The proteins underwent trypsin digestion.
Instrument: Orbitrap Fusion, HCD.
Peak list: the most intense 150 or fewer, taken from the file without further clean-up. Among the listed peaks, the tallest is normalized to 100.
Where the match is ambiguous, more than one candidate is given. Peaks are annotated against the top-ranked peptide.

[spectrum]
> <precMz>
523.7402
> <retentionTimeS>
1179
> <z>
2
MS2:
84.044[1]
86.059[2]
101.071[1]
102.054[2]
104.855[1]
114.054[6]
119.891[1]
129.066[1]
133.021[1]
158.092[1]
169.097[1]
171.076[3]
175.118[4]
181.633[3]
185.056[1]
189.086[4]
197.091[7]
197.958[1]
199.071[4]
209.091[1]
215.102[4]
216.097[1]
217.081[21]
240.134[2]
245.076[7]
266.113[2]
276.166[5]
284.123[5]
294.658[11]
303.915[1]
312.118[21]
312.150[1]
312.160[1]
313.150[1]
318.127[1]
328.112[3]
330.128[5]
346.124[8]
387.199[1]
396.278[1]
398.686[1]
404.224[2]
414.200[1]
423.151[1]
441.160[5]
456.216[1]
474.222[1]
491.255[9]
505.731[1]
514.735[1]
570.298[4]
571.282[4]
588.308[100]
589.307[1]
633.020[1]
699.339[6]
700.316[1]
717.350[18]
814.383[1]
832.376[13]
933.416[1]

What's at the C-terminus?
R (arginine).

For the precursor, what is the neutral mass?
Computed: 1045.466 Da. Method: (m/z − 1.00728) × 2.

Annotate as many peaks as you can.
175.118,y1
276.166,y2
404.224,y3
491.255,y4
588.308,y5
294.658,y5++
717.350,y6
832.376,y7
933.416,y8
114.054,b1
215.102,b2
330.128,b3
158.092,y1-NH3
387.199,y3-NH3
570.298,y5-H2O
571.282,y5-NH3
699.339,y6-H2O
197.091,b2-H2O
312.118,b3-H2O
441.160,b4-H2O
86.059,a1
514.735,p-H2O++
189.086,int. TD-CO
199.071,int. TD-H2O
216.097,int. SQ
217.081,int. TD
245.076,int. DE
313.150,int. PSQ
328.112,int. TDE-H2O
346.124,int. TDE
414.200,int. PSQT
84.044,imm E-H2O
101.071,imm Q
102.054,imm E
589.307,y5 isotope

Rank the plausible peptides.
1) [Acetyl]-ATDEPSQTR (99%)

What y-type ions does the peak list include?
y1, y2, y3, y4, y5, y6, y7 and y8.